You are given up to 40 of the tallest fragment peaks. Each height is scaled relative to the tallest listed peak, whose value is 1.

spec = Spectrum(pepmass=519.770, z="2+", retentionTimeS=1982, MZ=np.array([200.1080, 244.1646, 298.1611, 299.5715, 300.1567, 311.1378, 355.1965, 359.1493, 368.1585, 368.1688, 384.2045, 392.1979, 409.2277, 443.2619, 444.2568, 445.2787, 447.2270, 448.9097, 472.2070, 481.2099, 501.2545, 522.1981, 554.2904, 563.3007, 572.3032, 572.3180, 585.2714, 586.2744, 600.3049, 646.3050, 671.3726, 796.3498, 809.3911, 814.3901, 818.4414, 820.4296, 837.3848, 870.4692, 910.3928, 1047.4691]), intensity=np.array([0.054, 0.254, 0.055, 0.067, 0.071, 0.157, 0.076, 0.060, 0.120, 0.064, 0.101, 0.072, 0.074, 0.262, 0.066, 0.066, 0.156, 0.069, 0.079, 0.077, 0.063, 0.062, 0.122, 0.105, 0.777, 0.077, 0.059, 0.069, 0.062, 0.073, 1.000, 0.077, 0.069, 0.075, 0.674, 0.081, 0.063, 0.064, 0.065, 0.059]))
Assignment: GYFVEAQPK, secure, 99%
Modified residues: none
Theoretical neutral mass: 1037.5182 Da
Matched intensity: 64%
Backbone bonds with an ion: 5 of 8
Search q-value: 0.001
Protein match: Serum amyloid P-component (APCS, P02743)
Protein's organism: Homo sapiens
Observed mass: 1037.525 Da
Peptide ends: one end was not made by the enzyme
Residues whose order the peaks leave open: G1-Y2, A6-Q7, P8-K9
Identified fragments:
244.1646: y(2)
443.2619: y(4)
572.3032: y(5)
671.3726: y(6)
818.4414: y(7)
368.1585: b(3)
355.1965: y(3)-NH3
554.2904: y(5)-H2O
300.1567: int(VEA)
311.1378: int(YF)
447.2270: int(FVEA)

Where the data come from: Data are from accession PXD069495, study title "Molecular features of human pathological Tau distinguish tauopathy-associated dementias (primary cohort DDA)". Sample from Homo sapiens. Sample details: material: cerebral cortex; clinical group: Alzheimer disease; extract: sarkosyl-insoluble fraction. Protease for the digest: trypsin. The mass spectrometer was timsTOF Pro.